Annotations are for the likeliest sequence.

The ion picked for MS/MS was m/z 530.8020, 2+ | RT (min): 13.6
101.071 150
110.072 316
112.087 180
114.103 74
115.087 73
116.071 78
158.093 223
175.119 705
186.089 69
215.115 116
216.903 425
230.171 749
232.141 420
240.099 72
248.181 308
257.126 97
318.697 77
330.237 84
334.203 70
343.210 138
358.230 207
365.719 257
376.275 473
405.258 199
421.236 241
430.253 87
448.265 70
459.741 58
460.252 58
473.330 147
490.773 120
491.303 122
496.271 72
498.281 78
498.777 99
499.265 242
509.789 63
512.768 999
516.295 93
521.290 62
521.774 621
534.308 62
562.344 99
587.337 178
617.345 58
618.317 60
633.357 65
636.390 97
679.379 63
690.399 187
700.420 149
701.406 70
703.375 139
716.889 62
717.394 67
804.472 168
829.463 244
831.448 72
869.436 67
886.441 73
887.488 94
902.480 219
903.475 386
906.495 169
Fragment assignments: [(101.071, "imm. Q"), (112.087, "imm. R-NH3"), (158.093, "y1-NH3"), (175.119, "y1"), (215.115, "y2-NH3"), (230.171, "tag ion"), (232.141, "y2"), (330.237, "a1"), (358.230, "b1"), (516.295, "b3"), (587.337, "b4"), (700.420, "b5"), (703.375, "y7"), (829.463, "b6")]
Plausible peptides:
#1 [TMT6plex]-QASALEGR | very strong, 99%
Modifications: a TMT 6/10/11-plex tag on the N-terminus
Calculated monoisotopic mass: 1059.5876 Da
Mass error: +1.8 ppm
Intensity explained: 31%
Bond coverage: 6 of 7
Source protein: DIS3 homolog, exosome endoribonuclease and 3'-5' exoribonuclease (Dis3, F7EPZ4)
Taxon: Rattus norvegicus
Neutral mass: 1059.589 Da

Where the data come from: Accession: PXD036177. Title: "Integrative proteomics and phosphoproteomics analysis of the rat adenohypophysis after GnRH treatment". The sample is from Rattus norvegicus. Sample details: material: adenohypophysis; multiplexed conditions: negative control and GnRH (gonadorelin) treated. Peptides were generated by digestion with trypsin. Instrument and fragmentation method: Q Exactive HF, HCD.